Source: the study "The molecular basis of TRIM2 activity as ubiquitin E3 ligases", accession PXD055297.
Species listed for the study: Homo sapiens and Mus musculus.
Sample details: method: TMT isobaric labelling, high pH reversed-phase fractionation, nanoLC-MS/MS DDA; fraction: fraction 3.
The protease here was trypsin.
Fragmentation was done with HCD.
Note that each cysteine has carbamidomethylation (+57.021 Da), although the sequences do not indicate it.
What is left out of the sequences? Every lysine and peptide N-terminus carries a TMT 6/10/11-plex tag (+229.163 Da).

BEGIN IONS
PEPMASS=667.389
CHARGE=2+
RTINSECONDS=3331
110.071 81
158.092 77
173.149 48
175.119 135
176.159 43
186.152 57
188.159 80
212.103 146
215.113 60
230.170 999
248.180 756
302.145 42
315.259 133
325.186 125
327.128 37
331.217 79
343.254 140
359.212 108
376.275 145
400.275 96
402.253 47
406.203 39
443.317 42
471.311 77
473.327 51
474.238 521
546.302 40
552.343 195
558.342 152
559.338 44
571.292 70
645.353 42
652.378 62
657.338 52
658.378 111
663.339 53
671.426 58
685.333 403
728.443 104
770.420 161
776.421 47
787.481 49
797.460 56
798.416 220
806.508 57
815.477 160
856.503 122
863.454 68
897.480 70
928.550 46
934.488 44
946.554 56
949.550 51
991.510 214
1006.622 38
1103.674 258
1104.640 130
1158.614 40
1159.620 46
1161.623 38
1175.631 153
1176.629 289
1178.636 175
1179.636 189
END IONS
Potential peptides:
1. LGASLGSLSSGR: 99%
Modifications: only the fixed ones
Explained intensity: 35%
Cleavages seen: 9 of 11
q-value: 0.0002
Source protein: Peroxisomal acyl-coenzyme A oxidase 3 (Acox3, Q9EPL9)
Peak assignments:
y1 175.119
y4 406.203
y7 663.339
y8 776.421
y9 863.454
y10 934.488
y11 991.510
b1 343.254
b2 400.275
b3 471.311
b4 558.342
b5 671.426
b6 728.443
b7 815.477
y1-NH3 158.092
y2-NH3 215.113
y3-NH3 302.145
b7-H2O 797.460
a1 315.259
a3 443.317
a7 787.481
p-H2O++ 658.378
cleaved tag 230.170